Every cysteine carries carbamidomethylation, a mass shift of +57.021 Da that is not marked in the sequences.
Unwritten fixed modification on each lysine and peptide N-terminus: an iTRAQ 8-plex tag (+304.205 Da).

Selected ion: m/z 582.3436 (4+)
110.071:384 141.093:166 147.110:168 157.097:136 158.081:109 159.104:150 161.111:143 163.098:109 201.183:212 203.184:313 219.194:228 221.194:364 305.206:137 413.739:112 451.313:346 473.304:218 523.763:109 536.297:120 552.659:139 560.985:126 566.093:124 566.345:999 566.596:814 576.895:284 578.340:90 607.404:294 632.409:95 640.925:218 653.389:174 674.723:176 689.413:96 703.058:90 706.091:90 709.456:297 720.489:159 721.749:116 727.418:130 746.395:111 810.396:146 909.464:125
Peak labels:
451.313: y1 +K
607.404: y3 +GV
720.489: y4 +L
576.895: y5++ +K
640.925: y6++ +Q
709.456: y7++ +H
473.304: y7+++
810.396: b4
909.464: b5 +V
523.763: b6++ +H
536.297: b8+++ +QK
632.409: y6-NH3++
746.395: b4-CH4SO
566.345: prec-CH4SO++++
110.071: immonium H
305.206: tag ion
566.596: prec-CH4SO++++ iso1
Proposed sequence: TM(+15.99)EQVHQKLGVK
Probability correct: 99%
Modifications: oxidation on M2 | Molecular formula: C81[13C]21H176N27[15N]3O28S | Calculated mass: 2325.3607 Da | Precursor error: -6.6 ppm | Share of listed intensity explained: 58% | Bonds covered: 7 of 11 | Residues the ladder does not order: T1-Q4, G10-V11

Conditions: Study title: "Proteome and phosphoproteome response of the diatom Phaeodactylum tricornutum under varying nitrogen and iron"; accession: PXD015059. Derived from Phaeodactylum tricornutum. Recorded for this sample: material: cells; fraction: fraction 1. Measured on LTQ Orbitrap Velos.